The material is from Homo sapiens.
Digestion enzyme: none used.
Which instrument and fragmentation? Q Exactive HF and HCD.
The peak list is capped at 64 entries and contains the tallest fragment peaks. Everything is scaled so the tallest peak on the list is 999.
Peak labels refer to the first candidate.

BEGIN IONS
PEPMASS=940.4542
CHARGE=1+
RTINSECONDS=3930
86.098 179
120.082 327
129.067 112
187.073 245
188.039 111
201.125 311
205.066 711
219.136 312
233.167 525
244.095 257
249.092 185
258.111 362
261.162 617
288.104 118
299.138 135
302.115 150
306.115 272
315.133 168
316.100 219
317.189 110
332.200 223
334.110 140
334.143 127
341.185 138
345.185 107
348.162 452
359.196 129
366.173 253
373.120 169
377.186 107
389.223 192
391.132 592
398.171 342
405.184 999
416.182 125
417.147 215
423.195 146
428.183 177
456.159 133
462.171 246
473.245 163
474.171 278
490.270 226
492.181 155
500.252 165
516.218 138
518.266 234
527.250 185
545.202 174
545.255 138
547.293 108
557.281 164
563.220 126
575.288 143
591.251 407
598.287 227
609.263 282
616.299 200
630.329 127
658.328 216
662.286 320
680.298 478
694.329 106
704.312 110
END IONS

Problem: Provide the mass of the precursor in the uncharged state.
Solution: A neutral mass of 939.447 Da follows from (m/z − 1.00728) × 1.

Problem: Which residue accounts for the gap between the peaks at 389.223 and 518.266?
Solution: The gap amounts to 129.043; the matching residue is glutamate (E) at residue mass 129.043.

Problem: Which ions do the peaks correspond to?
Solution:
ion	m/z
y2	219.136
y3	366.173
y4	423.195
y6	609.263
y7	680.298
b2	261.162
b3	332.200
b4	389.223
b5	518.266
b6	575.288
y2-18	201.125
y3-18	348.162
y4-64	359.196
y4-18	405.184
y6-64	545.255
y6-18	591.251
y7-64	616.299
y7-18	662.286
b5-18	500.252
b6-18	557.281
b7-64	658.328
b7-18	704.312
a2	233.167
a5	490.270
a6	547.293
int. GEG	244.095
int. AGE	258.111
int. GM[Oxidation]T-18	288.104
int. GM[Oxidation]T	306.115
int. AGEG	315.133
int. EGM[Oxidation]-18	316.100
int. EGM[Oxidation]	334.110
int. GEGM[Oxidation]	391.132
imm. L/I	86.098
imm. F	120.082

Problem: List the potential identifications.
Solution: FLAGEGM[Oxidation]TV (prob. 0.99)